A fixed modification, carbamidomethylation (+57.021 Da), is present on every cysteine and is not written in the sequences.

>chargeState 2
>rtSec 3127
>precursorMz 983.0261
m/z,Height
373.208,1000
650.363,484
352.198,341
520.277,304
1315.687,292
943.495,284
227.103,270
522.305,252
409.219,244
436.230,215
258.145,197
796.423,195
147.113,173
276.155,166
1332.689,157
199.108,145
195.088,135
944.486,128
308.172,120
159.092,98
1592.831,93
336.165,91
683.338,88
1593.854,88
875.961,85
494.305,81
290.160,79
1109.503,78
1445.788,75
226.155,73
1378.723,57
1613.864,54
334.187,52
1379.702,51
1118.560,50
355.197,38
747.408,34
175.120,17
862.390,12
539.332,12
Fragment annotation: 147.113 y1; 195.088 int. HG; 199.108 int. PE-CO; 226.155 int. PK; 227.103 int. PE; 258.145 y2-H2O; 276.155 y2; 308.172 int. LHG; 334.187 b3-H2O; 352.198 b3; 355.197 y3-H2O; 373.208 y3; 409.219 b4; 436.230 int. HGLQ; 494.305 a5; 520.277 y4; 522.305 b5; 650.363 b6; 683.338 int. PKEDVN; 747.408 b7; 875.961 y15(2+); 943.495 y8-H2O; 1315.687 y11; 1332.689 b12; 1445.788 b13; 1592.831 b14; 1613.864 y14
Matches:
1. TLHGLQPKEDVNIFPEK (confidence 0.99)
PTMs: none | Chemical formula: C89H141N23O27 | Theoretical neutral mass: 1964.0367 Da | Backbone bonds with an ion: 11 of 16 | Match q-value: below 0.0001 | Stretches of unproven order: T1-L2, K8-N12

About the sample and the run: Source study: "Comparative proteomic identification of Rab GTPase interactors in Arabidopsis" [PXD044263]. Sample source (organism): Arabidopsis thaliana. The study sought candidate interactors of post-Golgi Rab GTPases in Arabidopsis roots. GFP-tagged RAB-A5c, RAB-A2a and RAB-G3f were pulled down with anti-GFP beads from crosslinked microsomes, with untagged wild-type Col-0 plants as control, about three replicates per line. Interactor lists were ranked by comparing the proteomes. Experimental condition: strain: Col-0; material: roots; treatment: naphthyl acetic acid; dose: 5 µM; time: 3 days after treatment (17 days growth); medium: 0.3x Murashige and Skoog, 1% sucrose, liquid; extract: anti-GFP co-immunoprecipitation of crosslinked microsomes. The digestion used trypsin. The instrument used was Q Exactive.